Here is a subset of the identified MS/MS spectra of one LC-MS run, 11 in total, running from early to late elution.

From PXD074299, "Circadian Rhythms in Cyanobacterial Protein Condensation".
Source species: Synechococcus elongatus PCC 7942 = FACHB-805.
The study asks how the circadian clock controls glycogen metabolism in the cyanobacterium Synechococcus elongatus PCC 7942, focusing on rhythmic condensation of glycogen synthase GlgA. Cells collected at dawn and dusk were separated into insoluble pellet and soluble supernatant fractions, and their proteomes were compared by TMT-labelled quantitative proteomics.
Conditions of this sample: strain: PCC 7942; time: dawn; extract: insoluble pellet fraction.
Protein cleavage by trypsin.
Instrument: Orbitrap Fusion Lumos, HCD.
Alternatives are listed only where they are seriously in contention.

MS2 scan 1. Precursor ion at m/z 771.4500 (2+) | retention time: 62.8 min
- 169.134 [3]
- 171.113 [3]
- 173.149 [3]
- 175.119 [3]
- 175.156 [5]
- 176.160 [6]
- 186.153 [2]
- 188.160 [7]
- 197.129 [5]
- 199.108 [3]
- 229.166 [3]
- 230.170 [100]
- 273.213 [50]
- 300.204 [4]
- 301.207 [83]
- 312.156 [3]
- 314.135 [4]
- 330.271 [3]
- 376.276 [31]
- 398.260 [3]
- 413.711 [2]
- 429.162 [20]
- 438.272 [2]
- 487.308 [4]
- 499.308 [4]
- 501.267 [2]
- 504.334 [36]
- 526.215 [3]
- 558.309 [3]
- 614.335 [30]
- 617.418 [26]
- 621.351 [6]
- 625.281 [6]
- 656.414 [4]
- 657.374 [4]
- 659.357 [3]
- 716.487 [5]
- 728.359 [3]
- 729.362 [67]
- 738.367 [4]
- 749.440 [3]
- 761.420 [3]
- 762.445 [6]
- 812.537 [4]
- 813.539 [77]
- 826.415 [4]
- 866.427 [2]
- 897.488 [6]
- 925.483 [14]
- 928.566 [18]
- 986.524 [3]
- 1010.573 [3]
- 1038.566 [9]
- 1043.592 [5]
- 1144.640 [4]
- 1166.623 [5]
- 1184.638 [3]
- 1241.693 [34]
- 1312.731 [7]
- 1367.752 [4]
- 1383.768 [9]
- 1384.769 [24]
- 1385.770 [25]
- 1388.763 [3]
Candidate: (tmt)-APTDDPVIQK(tmt)
ID confidence: 0.99
Protein's organism: Synechococcus elongatus; Observed mass: 1540.885 Da; Order taken from the database: none
Annotation:
376.276,y1
504.334,y2
617.418,y3
716.487,y4
813.539,y5
928.566,y6
1043.592,y7
1144.640,y8
1241.693,y9
621.351,y9^2
301.207,b1
398.260,b2
499.308,b3
614.335,b4
729.362,b5
826.415,b6
925.483,b7
1038.566,b8
1166.623,b9
487.308,y2-NH3
273.213,a1
897.488,a7
1010.573,a8
762.445,parent-H2O^2
169.134,int PV-CO
171.113,int PT-CO
197.129,int PV
199.108,int PT
312.156,int DPV
314.135,int PTD
429.162,int PTDD
438.272,int PVIQ
526.215,int PTDDP
625.281,int PTDDPV
230.170,whole tag

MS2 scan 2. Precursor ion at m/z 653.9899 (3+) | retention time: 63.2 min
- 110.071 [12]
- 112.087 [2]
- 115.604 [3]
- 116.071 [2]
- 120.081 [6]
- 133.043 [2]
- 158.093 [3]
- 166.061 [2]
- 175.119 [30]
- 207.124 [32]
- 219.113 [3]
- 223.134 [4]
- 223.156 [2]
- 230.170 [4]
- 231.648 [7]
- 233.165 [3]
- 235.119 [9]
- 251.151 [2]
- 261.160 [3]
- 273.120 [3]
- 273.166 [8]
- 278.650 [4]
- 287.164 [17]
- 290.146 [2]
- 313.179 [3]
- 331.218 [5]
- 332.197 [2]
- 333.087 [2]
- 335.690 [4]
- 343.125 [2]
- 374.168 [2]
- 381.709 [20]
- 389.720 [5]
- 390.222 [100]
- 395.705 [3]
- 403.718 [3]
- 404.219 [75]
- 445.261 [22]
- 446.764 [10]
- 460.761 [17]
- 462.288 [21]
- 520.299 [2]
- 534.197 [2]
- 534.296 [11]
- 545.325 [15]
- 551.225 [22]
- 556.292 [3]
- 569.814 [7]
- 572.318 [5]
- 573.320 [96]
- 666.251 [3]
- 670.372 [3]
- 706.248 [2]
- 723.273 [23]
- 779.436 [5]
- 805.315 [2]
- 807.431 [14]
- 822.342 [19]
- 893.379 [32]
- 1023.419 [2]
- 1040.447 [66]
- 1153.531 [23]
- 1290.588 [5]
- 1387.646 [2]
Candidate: (tmt)-TNQPHIFAVGDC(cam)TDR
ID confidence: 0.99
Observed mass: 1958.948 Da; Order taken from the database: C12-T13
Annotation:
175.119,y1
290.146,y2
551.225,y4
666.251,y5
723.273,y6
822.342,y7
893.379,y8
1040.447,y9
1153.531,y10
1290.588,y11
1387.646,y12
331.218,b1
445.261,b2
573.320,b3
670.372,b4
807.431,b5
404.219,b5^2
460.761,b6^2
534.296,b7^2
569.814,b8^2
158.093,y1-NH3
273.120,y2-NH3
374.168,y3-NH3
534.197,y4-NH3
706.248,y6-NH3
805.315,y7-NH3
1023.419,y9-NH3
556.292,b3-NH3
395.705,b5-NH3^2
545.325,a3
779.436,a5
207.124,int PH-CO
219.113,int FA
223.156,int HI-CO
233.165,int IF-CO
235.119,int PH
251.151,int HI
261.160,int IF
332.197,int IFA
333.087,int GDC(cam)
110.071,immonium H
112.087,immonium R-NH3
120.081,immonium F
133.043,immonium C(cam)
230.170,whole tag

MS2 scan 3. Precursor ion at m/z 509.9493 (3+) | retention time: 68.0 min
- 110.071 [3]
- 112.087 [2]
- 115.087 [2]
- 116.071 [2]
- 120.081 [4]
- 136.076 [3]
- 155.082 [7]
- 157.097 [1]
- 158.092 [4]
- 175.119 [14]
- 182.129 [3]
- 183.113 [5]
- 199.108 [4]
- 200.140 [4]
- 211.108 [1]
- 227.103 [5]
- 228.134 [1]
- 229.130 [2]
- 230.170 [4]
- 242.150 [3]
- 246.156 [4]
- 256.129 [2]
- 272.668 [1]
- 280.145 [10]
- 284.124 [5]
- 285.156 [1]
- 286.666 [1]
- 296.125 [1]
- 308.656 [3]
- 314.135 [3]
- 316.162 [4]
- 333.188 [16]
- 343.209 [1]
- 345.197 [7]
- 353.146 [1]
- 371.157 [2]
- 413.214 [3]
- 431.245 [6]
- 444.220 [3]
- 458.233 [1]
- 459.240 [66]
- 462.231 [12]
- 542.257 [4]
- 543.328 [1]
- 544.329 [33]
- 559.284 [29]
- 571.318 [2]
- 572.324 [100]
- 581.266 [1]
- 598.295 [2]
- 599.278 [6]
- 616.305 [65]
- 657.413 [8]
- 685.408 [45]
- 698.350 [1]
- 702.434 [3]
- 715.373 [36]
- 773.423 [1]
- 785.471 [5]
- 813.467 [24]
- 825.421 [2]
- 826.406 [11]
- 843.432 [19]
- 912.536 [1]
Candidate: (tmt)-DNLLQVGPESAR
ID confidence: 0.99
Observed mass: 1526.826 Da; Order taken from the database: none
Annotation:
175.119,y1
246.156,y2
333.188,y3
462.231,y4
559.284,y5
280.145,y5^2
616.305,y6
308.656,y6^2
715.373,y7
843.432,y8
345.197,b1
459.240,b2
572.324,b3
685.408,b4
813.467,b5
912.536,b6
158.092,y1-NH3
229.130,y2-NH3
316.162,y3-NH3
444.220,y4-H2O
542.257,y5-NH3
598.295,y6-H2O
599.278,y6-NH3
698.350,y7-NH3
825.421,y8-H2O
826.406,y8-NH3
413.214,y8-H2O^2
431.245,a2
544.329,a3
657.413,a4
785.471,a5
155.082,int GP
157.097,int VG
199.108,int PE-CO
200.140,int NL-CO
227.103,int PE
228.134,int NL
242.150,int LQ
284.124,int GPE
285.156,int QVG
296.125,int PES-H2O
314.135,int PES
371.157,int GPES
112.087,immonium R-NH3
230.170,whole tag

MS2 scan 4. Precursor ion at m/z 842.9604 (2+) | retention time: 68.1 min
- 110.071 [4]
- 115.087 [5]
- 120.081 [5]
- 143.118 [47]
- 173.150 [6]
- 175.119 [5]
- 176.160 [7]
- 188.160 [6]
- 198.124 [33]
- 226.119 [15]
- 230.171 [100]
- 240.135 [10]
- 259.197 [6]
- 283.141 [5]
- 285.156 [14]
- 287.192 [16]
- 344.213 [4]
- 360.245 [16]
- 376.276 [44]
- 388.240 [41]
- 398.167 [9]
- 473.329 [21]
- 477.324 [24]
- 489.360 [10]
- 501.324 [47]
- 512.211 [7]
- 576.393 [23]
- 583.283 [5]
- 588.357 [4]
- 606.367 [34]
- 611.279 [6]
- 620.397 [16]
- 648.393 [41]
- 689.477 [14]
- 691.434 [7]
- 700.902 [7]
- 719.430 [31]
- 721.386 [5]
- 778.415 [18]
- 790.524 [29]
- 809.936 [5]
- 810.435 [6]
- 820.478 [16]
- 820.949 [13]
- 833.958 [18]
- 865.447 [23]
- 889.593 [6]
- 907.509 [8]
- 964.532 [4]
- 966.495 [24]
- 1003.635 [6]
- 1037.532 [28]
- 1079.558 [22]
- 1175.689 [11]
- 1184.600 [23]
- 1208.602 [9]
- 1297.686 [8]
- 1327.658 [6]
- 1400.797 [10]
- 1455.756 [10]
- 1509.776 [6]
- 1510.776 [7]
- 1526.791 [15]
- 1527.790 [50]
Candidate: (tmt)-GTLFATSGDETK(tmt)
ID confidence: 0.99
Observed mass: 1683.906 Da; Order taken from the database: none
Annotation:
376.276,y1
477.324,y2
606.367,y3
778.415,y5
865.447,y6
966.495,y7
1037.532,y8
1184.600,y9
1297.686,y10
287.192,b1
388.240,b2
501.324,b3
648.393,b4
719.430,b5
820.478,b6
907.509,b7
964.532,b8
1079.558,b9
1208.602,b10
588.357,y3-H2O
259.197,a1
360.245,a2
473.329,a3
620.397,a4
691.434,a5
833.958,parent-H2O^2
120.081,immonium F
230.171,whole tag

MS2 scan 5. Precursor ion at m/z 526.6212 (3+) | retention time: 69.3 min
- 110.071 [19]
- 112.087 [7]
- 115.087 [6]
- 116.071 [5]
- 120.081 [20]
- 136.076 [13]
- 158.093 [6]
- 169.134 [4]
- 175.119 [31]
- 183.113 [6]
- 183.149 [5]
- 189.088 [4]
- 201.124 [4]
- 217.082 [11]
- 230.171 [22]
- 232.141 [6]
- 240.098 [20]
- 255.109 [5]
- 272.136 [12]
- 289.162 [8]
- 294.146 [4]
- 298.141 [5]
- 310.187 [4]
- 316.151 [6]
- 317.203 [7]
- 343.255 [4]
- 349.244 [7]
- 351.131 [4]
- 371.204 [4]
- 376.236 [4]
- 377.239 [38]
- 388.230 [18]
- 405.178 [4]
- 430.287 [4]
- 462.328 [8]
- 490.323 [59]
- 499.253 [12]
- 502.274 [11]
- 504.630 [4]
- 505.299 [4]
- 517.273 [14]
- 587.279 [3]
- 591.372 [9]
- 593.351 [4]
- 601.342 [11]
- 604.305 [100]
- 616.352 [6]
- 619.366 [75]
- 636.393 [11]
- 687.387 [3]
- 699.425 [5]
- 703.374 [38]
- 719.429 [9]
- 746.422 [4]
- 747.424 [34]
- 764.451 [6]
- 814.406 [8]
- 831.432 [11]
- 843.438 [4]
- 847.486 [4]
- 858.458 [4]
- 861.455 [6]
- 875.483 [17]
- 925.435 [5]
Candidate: (tmt)-FLEQQVSEVNR
ID confidence: 0.99
Observed mass: 1576.842 Da; Order taken from the database: none
Annotation:
175.119,y1
289.162,y2
388.230,y3
517.273,y4
604.305,y5
703.374,y6
831.432,y7
377.239,b1
490.323,b2
619.366,b3
747.424,b4
875.483,b5
158.093,y1-NH3
272.136,y2-NH3
371.204,y3-NH3
587.279,y5-NH3
294.146,y5-NH3^2
814.406,y7-NH3
858.458,b5-NH3
349.244,a1
462.328,a2
591.372,a3
719.429,a4
847.486,a5
189.088,int SE-CO
217.082,int SE
298.141,int VSE-H2O
316.151,int VSE
499.253,int LEQQ
112.087,immonium R-NH3
120.081,immonium F
230.171,whole tag

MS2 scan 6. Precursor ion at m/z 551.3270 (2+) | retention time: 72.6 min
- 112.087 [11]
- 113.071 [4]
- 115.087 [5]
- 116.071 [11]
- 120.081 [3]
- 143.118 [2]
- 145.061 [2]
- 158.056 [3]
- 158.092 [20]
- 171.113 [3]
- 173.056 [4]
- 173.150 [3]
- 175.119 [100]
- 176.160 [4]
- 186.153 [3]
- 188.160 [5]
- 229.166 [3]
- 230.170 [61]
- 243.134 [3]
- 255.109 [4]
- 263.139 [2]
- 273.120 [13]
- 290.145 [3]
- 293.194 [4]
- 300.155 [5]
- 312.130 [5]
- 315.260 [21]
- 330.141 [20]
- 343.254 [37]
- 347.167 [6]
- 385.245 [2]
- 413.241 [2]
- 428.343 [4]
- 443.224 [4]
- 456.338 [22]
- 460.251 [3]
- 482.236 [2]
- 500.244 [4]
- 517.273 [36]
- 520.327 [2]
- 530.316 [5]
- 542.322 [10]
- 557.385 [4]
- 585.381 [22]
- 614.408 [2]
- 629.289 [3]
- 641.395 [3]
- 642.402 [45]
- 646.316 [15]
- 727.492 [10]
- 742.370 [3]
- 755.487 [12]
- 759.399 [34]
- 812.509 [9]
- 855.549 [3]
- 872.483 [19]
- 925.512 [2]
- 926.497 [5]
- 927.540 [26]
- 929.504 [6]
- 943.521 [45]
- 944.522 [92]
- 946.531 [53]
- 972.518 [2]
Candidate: (tmt)-LLEGLGDR
ID confidence: 0.99
Protein's organism: Synechococcus elongatus; Observed mass: 1100.639 Da; Order taken from the database: none
Annotation:
175.119,y1
290.145,y2
347.167,y3
460.251,y4
517.273,y5
646.316,y6
759.399,y7
343.254,b1
456.338,b2
585.381,b3
642.402,b4
755.487,b5
812.509,b6
927.540,b7
158.092,y1-NH3
273.120,y2-NH3
330.141,y3-NH3
443.224,y4-NH3
500.244,y5-NH3
629.289,y6-NH3
742.370,y7-NH3
315.260,a1
428.343,a2
557.385,a3
614.408,a4
727.492,a5
542.322,parent-H2O^2
143.118,int GL-CO
145.061,int GD-CO
171.113,int GL
173.056,int GD
243.134,int LE
300.155,int LEG
413.241,int LEGL
112.087,immonium R-NH3
230.170,whole tag

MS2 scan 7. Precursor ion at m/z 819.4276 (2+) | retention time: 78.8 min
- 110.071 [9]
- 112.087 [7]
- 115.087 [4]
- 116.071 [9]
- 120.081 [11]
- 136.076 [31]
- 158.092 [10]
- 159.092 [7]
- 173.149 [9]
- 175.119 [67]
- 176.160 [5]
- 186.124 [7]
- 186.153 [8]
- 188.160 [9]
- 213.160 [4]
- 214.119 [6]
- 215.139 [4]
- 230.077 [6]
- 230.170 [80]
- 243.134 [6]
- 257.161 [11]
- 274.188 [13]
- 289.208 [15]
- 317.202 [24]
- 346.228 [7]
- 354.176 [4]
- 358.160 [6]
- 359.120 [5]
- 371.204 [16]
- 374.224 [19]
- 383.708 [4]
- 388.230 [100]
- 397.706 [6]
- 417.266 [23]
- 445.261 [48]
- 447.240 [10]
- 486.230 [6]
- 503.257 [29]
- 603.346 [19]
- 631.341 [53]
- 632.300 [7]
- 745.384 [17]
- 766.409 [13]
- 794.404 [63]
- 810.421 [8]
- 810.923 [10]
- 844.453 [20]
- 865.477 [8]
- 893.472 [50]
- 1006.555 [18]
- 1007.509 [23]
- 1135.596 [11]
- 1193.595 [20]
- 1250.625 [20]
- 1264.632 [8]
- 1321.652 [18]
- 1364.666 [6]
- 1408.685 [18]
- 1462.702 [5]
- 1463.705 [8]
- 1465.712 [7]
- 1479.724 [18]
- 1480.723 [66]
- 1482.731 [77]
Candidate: (tmt)-SGAWYVLEDNVR
ID confidence: 0.99
Observed mass: 1636.841 Da; Order taken from the database: none
Annotation:
175.119,y1
274.188,y2
388.230,y3
503.257,y4
632.300,y5
745.384,y6
844.453,y7
1007.509,y8
1193.595,y9
1264.632,y10
1321.652,y11
317.202,b1
374.224,b2
445.261,b3
631.341,b4
794.404,b5
893.472,b6
1006.555,b7
1135.596,b8
1250.625,b9
1364.666,b10
158.092,y1-NH3
257.161,y2-NH3
371.204,y3-NH3
486.230,y4-NH3
289.208,a1
346.228,a2
417.266,a3
603.346,a4
766.409,a5
865.477,a6
810.421,parent-H2O^2
810.923,parent-NH3^2
186.124,int NV-CO
213.160,int VL
214.119,int NV
215.139,int LE-CO
230.077,int DN
243.134,int LE
358.160,int LED
359.120,int EDN
112.087,immonium R-NH3
136.076,immonium Y
159.092,immonium W
230.170,whole tag

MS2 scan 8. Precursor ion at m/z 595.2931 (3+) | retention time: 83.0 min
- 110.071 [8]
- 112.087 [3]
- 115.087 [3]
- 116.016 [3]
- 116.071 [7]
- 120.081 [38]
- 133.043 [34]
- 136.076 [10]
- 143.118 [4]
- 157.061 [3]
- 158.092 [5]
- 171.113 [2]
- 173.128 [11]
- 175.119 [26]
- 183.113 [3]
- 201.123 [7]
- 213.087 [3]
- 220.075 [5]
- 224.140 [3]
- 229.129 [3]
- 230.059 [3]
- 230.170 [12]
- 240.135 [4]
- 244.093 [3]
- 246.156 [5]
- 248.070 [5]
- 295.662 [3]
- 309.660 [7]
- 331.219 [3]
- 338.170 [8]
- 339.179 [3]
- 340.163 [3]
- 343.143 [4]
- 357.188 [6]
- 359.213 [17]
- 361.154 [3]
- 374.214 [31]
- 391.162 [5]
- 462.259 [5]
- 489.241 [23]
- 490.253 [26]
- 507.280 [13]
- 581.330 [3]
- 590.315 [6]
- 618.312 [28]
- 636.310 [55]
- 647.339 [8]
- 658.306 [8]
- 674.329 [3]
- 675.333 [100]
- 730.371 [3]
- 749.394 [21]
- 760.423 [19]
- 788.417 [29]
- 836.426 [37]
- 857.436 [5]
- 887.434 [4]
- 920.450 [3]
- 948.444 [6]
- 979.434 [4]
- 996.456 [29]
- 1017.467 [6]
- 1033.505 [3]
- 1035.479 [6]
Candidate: (tmt)-EMQGLC(cam)SLFDQAR
ID confidence: 0.99
Observed mass: 1782.857 Da; Order taken from the database: none
Annotation:
175.119,y1
246.156,y2
374.214,y3
489.241,y4
636.310,y5
749.394,y6
836.426,y7
996.456,y8
359.213,b1
490.253,b2
618.312,b3
675.333,b4
788.417,b5
948.444,b6
1035.479,b7
158.092,y1-NH3
229.129,y2-NH3
357.188,y3-NH3
979.434,y8-NH3
658.306,b4-NH3
1017.467,b7-H2O
331.219,a1
462.259,a2
590.315,a3
647.339,a4
760.423,a5
920.450,a6
143.118,int GL-CO
171.113,int GL
173.128,int SL-CO
183.113,int SL-H2O
201.123,int SL
220.075,int C(cam)S-CO
230.059,int C(cam)S-H2O
244.093,int DQ
248.070,int C(cam)S
343.143,int LC(cam)S-H2O
361.154,int LC(cam)S
391.162,int FDQ
112.087,immonium R-NH3
120.081,immonium F
133.043,immonium C(cam)
230.170,whole tag

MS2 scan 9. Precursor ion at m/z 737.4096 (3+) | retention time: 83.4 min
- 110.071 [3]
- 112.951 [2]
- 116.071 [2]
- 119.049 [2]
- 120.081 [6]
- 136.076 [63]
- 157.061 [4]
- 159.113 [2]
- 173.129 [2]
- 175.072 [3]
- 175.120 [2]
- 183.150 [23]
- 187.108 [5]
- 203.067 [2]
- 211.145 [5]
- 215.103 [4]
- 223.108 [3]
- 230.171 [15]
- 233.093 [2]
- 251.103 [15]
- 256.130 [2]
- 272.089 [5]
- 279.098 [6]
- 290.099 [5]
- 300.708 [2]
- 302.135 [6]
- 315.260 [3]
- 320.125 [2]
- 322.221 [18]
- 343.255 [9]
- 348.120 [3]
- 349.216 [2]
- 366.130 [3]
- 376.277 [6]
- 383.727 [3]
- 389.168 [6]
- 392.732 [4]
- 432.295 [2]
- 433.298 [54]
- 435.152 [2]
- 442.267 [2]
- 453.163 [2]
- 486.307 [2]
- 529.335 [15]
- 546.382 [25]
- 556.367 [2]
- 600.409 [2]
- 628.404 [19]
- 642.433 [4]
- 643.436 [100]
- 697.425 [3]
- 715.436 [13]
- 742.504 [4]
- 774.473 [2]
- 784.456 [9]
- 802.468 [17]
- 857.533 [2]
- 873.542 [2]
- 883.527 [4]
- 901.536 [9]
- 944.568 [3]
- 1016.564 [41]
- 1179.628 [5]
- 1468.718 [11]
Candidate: (tmt)-LWVSSVDYSSDVPIGK(tmt)
ID confidence: 0.99
Protein's organism: Synechococcus sp.; Observed mass: 2209.207 Da; Order taken from the database: none
Annotation:
376.277,y1
433.298,y2
546.382,y3
643.436,y4
322.221,y4^2
742.504,y5
857.533,y6
944.568,y7
343.255,b1
529.335,b2
628.404,b3
715.436,b4
802.468,b5
901.536,b6
1016.564,b7
1179.628,b8
1468.718,b11
697.425,b4-H2O
784.456,b5-H2O
883.527,b6-H2O
315.260,a1
600.409,a3
774.473,a5
873.542,a6
157.061,int SS-H2O
159.113,int VS-CO
175.072,int SS
183.150,int PI-CO
187.108,int VS
203.067,int SD
211.145,int PI
215.103,int VD
223.108,int YS-CO
233.093,int YS-H2O
251.103,int YS
272.089,int SSD-H2O
279.098,int DY
290.099,int SSD
302.135,int SVD
348.120,int DYS-H2O
366.130,int DYS
389.168,int SSVD
453.163,int DYSS
136.076,immonium Y
230.171,whole tag

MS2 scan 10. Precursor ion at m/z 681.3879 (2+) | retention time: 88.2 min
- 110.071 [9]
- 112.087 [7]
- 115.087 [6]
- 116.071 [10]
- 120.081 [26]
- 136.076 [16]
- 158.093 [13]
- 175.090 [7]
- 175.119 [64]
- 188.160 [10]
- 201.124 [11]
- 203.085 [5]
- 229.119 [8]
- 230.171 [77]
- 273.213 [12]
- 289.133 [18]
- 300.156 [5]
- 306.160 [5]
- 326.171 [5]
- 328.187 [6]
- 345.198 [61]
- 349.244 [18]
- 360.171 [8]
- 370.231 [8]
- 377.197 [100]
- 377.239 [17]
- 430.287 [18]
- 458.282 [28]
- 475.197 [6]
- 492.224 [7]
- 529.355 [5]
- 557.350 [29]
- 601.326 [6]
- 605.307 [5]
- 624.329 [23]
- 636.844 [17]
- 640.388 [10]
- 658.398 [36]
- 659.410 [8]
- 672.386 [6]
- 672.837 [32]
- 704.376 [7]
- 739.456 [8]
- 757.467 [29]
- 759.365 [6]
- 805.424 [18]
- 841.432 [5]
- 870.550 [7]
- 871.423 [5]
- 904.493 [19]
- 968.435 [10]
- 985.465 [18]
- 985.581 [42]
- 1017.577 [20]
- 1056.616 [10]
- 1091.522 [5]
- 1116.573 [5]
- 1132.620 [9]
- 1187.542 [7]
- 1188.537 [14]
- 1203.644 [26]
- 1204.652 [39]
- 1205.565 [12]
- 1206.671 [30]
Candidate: (tmt)-DIVTVLDAMR
ID confidence: 0.99
Protein's organism: Synechococcus elongatus; Observed mass: 1360.761 Da; Order taken from the database: none
Annotation:
175.119,y1
306.160,y2
377.197,y3
492.224,y4
605.307,y5
704.376,y6
805.424,y7
904.493,y8
1017.577,y9
345.198,b1
458.282,b2
557.350,b3
658.398,b4
757.467,b5
870.550,b6
985.581,b7
1056.616,b8
158.093,y1-NH3
289.133,y2-NH3
360.171,y3-NH3
475.197,y4-NH3
640.388,b4-H2O
739.456,b5-H2O
430.287,a2
529.355,a3
672.386,parent-H2O^2
175.090,int AM-CO
201.124,int VT
203.085,int AM
229.119,int LD
300.156,int LDA
328.187,int VLD
112.087,immonium R-NH3
230.171,whole tag
659.410,b4 13C

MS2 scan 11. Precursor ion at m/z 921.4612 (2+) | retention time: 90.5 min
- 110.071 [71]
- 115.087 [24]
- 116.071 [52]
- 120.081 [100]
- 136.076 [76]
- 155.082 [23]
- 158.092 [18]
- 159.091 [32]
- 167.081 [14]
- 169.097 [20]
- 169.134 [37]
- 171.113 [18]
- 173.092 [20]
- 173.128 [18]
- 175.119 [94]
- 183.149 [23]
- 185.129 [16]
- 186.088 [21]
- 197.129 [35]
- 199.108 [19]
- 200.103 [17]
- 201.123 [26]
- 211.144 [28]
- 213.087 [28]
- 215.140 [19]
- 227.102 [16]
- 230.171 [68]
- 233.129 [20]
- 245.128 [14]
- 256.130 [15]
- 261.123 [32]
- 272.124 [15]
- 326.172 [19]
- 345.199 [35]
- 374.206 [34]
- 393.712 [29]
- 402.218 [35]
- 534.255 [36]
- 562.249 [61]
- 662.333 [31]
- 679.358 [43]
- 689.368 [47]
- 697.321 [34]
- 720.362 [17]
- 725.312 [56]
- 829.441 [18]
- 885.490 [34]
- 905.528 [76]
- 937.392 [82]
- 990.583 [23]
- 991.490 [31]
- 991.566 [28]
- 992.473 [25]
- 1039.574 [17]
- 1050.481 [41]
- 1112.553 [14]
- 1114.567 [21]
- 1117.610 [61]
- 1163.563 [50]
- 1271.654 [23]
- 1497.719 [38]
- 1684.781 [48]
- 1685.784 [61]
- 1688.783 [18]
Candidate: (tmt)-DGC(cam)YPDLLPYLMR
ID confidence: 0.99
Protein's organism: Synechococcus elongatus; Observed mass: 1840.908 Da; Order taken from the database: P5-D6, P9-M12
Annotation:
175.119,y1
679.358,y5
905.528,y7
1117.610,y9
1497.719,y12
345.199,b1
402.218,b2
562.249,b3
725.312,b4
937.392,b6
1050.481,b7
1163.563,b8
158.092,y1-NH3
662.333,y5-NH3
534.255,a3
697.321,a4
326.172,int PDL
374.206,int LPY
136.076,immonium Y
230.171,whole tag